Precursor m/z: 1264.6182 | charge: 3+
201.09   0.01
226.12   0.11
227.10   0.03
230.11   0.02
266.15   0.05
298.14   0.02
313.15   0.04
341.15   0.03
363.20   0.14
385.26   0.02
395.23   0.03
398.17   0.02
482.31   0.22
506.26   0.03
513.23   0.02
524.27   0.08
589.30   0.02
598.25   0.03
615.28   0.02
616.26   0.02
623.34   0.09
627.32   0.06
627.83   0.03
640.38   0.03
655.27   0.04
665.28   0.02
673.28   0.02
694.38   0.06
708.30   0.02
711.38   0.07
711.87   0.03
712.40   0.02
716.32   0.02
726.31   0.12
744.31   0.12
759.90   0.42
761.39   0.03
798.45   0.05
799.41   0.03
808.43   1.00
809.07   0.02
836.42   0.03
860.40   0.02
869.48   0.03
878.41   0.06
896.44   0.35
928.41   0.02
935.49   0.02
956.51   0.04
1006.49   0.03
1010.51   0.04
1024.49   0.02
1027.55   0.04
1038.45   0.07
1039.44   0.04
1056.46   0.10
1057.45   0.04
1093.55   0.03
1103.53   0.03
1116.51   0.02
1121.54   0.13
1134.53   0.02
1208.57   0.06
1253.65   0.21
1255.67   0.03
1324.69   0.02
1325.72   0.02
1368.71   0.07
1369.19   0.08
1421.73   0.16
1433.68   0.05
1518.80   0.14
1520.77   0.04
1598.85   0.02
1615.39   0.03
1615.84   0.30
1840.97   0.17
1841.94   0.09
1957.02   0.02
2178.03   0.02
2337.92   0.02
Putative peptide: AETGAGEGAPSQPPTVEVASDPQPPPAPEASASASAPPLR 90%
Elemental formula: C162H255N45O60; Monoisotopic mass: 3790.8286 Da; Mass error: +1.1 ppm; Matched intensity: 72%; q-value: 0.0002; Taxon: Rattus norvegicus; Neutral mass: 3790.833 Da
Marked peaks: y3 385.26, y4 482.31, y6 640.38, y8 798.45, y9 869.48, y10 956.51, y11 1027.55, y13 1253.65, y13++ 627.32, y14 1324.69, y15 1421.73, y15++ 711.38, y16 1518.80, y16++ 759.90, y17 1615.84, y17++ 808.43, y19 1840.97, y28++ 1368.71, b2 201.09, b7 616.26, b8 673.28, b9 744.31, b11 928.41, b12 1056.46, y6-NH3 623.34, y7-NH3 694.38, y11-NH3 1010.51, y17-H2O++ 799.41, b4-H2O 341.15, b7-H2O 598.25, b8-H2O 655.27, b9-H2O 726.31, b12-H2O 1038.45, b12-NH3 1039.44, b16-NH3 1433.68, a9 716.32, int QP 226.12, int PPA 266.15, int APE 298.14, int PSQ 313.15, int PPTV 395.23, int PPTVE 524.27, int PPPAPE 589.30

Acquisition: The sample was obtained from Rattus norvegicus. Proteins were subjected to digestion with trypsin. The mass spectrometer used for acquisition was Q Exactive HF-X.